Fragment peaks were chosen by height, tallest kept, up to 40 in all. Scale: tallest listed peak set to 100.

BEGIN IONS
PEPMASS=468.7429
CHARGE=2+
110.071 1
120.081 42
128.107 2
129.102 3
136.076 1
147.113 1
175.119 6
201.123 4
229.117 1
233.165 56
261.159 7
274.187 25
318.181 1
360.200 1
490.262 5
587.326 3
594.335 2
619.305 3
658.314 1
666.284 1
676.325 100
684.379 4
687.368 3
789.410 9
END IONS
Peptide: FIGETDVR (favoured) / FLGETDVR (outside chance)
Leucine and isoleucine cannot be told apart here.
Precursor neutral mass: 935.471 Da
Identified fragments (top candidate):
- Imm-F, 120.08
- y(1), 175.12
- a(2), 233.17
- b(2), 261.16
- y(2), 274.19
- b(3), 318.18
- y(4), 490.26
- y(5), 619.31
- y(6)-H2O, 658.31
- y(6), 676.33
- y(7), 789.41

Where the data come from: Organism(s): Nicotiana benthamiana. Experimental condition: material: leaf nuclear fractions and isolated Cajal bodies; extract: fluorescence-activated sorted nuclei and particles, crosslink reversed; method: label-free, Orbitrap Exploris 480, top20 HCD; pooled peak list. Digestion protease: trypsin. Charge deconvolution was applied to those fragments whose charge was readable.